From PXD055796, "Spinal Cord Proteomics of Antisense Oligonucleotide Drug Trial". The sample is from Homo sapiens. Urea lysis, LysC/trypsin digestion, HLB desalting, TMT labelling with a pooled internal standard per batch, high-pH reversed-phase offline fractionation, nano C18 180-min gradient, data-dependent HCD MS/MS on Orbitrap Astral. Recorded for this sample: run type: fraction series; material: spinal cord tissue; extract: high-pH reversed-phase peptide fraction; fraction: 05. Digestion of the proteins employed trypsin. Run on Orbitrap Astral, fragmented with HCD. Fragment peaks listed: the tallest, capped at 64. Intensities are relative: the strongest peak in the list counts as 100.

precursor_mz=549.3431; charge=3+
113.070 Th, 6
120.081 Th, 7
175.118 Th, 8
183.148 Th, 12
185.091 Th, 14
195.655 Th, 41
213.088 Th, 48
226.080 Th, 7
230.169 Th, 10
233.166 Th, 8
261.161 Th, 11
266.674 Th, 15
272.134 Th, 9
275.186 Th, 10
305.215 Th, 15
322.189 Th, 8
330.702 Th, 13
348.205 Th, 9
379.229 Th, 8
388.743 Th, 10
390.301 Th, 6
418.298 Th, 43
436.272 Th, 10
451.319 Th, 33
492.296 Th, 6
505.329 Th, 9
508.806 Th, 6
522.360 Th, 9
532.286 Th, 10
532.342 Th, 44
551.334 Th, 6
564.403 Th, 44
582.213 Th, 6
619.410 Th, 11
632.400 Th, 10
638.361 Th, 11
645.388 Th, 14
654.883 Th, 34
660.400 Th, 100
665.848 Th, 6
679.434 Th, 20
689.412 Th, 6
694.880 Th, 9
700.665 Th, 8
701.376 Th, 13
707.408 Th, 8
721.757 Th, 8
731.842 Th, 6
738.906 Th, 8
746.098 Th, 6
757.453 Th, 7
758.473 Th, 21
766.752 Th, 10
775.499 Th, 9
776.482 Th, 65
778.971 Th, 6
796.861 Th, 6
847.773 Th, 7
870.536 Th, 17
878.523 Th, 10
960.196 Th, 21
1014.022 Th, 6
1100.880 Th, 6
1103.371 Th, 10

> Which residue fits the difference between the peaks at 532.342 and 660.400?
Spacing 128.058 -> glutamine (Q), residue mass 128.059.

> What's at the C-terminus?
K = lysine.

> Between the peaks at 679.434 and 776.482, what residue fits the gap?
Spacing 97.048 -> proline (P), residue mass 97.053.

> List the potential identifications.
[TMTpro]-INQPLPDLK[TMTpro], 99%

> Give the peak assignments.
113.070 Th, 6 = ?
120.081 Th, 7 = ?
175.118 Th, 8 = ?
183.148 Th, 12 = ?
185.091 Th, 14 = internal PD-28
195.655 Th, 41 = ?
213.088 Th, 48 = internal PD
226.080 Th, 7 = ?
230.169 Th, 10 = ?
233.166 Th, 8 = ?
261.161 Th, 11 = ?
266.674 Th, 15 = ?
272.134 Th, 9 = ?
275.186 Th, 10 = ?
305.215 Th, 15 = cleaved tag
322.189 Th, 8 = ?
330.702 Th, 13 = ?
348.205 Th, 9 = ?
379.229 Th, 8 = ?
388.743 Th, 10 = y4^2
390.301 Th, 6 = a1
418.298 Th, 43 = b1
436.272 Th, 10 = ?
451.319 Th, 33 = y1
492.296 Th, 6 = ?
505.329 Th, 9 = ?
508.806 Th, 6 = ?
522.360 Th, 9 = ?
532.286 Th, 10 = ?
532.342 Th, 44 = b2
551.334 Th, 6 = ?
564.403 Th, 44 = y2
582.213 Th, 6 = ?
619.410 Th, 11 = ?
632.400 Th, 10 = a3
638.361 Th, 11 = ?
645.388 Th, 14 = ?
654.883 Th, 34 = ?
660.400 Th, 100 = b3
665.848 Th, 6 = ?
679.434 Th, 20 = y3
689.412 Th, 6 = ?
694.880 Th, 9 = ?
700.665 Th, 8 = ?
701.376 Th, 13 = ?
707.408 Th, 8 = ?
721.757 Th, 8 = ?
731.842 Th, 6 = ?
738.906 Th, 8 = ?
746.098 Th, 6 = ?
757.453 Th, 7 = b4
758.473 Th, 21 = y4-18
766.752 Th, 10 = ?
775.499 Th, 9 = ?
776.482 Th, 65 = y4
778.971 Th, 6 = ?
796.861 Th, 6 = ?
847.773 Th, 7 = ?
870.536 Th, 17 = b5
878.523 Th, 10 = ?
960.196 Th, 21 = ?
1014.022 Th, 6 = ?
1100.880 Th, 6 = ?
1103.371 Th, 10 = ?